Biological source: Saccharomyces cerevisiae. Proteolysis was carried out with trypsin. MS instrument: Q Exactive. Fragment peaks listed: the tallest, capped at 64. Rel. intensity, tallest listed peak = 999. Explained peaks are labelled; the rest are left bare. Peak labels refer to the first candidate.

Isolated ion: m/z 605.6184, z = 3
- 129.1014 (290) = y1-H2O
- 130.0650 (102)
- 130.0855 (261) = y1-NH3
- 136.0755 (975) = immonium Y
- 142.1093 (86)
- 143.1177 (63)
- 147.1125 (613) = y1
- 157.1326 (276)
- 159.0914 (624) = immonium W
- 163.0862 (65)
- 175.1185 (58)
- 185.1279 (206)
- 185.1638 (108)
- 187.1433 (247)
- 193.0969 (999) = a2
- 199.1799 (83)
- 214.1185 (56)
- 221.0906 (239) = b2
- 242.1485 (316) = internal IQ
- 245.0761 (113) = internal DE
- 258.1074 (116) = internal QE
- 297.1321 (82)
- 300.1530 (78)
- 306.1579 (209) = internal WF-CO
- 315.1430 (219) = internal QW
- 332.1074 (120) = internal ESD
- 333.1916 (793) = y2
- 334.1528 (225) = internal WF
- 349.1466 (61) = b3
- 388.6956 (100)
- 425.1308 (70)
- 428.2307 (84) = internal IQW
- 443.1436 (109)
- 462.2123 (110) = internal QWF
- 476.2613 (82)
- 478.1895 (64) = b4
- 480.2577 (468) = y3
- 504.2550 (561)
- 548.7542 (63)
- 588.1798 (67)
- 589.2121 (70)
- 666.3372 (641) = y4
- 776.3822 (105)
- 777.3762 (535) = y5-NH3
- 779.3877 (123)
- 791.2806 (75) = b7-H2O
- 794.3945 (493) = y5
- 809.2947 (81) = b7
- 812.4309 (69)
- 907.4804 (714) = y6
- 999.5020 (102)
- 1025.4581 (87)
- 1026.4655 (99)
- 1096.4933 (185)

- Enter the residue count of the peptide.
  Residues: 14.

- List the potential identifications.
  1. GYQESDEVIQWFWK, 99%

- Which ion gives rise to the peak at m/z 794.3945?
  m/z 794.3945 is y5: the last 5 residues (QWFWK), charge 1+.